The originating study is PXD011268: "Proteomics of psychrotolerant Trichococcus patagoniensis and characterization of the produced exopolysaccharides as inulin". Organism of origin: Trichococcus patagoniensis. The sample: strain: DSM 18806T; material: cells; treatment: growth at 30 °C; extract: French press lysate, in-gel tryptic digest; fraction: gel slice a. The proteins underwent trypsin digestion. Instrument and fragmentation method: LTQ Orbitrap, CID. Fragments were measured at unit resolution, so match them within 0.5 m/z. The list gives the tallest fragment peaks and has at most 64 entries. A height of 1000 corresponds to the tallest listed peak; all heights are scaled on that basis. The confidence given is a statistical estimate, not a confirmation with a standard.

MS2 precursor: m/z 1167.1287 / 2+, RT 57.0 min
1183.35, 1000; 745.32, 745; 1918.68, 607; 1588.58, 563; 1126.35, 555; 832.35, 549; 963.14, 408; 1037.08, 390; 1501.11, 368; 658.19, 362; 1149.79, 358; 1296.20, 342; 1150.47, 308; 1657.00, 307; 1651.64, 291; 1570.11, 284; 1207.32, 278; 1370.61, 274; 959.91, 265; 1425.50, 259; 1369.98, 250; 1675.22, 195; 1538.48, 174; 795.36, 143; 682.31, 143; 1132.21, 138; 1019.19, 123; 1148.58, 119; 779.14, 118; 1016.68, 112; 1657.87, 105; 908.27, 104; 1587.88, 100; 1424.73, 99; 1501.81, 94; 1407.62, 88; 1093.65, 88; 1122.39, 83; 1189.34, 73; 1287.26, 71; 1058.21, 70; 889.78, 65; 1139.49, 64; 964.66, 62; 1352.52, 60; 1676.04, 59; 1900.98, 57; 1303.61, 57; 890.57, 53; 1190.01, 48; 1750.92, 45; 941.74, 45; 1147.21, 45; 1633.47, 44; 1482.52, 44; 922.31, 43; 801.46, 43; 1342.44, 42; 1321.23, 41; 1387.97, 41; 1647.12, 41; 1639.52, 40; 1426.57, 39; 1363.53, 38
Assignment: ETAIPAVLLELGYMSSPTELAK
Certainty: 99%
PTMs: none
Formula: C105H173N23O34S
Mass error: +8.2 ppm
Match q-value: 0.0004
Measured neutral mass: 2332.243 Da
Order not fixed by the main ion series: E1-A3, P5-A6, P17-K22
Peak identities: [(658.19, "y6"), (745.32, "y7"), (832.35, "y8"), (963.14, "y9"), (1126.35, "y10"), (1183.35, "y11"), (1296.20, "y12"), (1425.50, "y13"), (1538.48, "y14"), (1651.64, "y15"), (1750.92, "y16"), (1918.68, "y18"), (959.91, "y18^2+"), (1016.68, "y19^2+"), (682.31, "b7"), (795.36, "b8"), (908.27, "b9"), (1150.47, "b11"), (1207.32, "b12"), (1370.61, "b13"), (1501.81, "b14"), (1588.58, "b15"), (1407.62, "y13-H2O"), (1900.98, "y18-H2O"), (1093.65, "y21-H2O^2+"), (1019.19, "b10-H2O"), (1189.34, "b12-H2O"), (1352.52, "b13-H2O"), (1122.39, "a11"), (1426.57, "y13 13C")]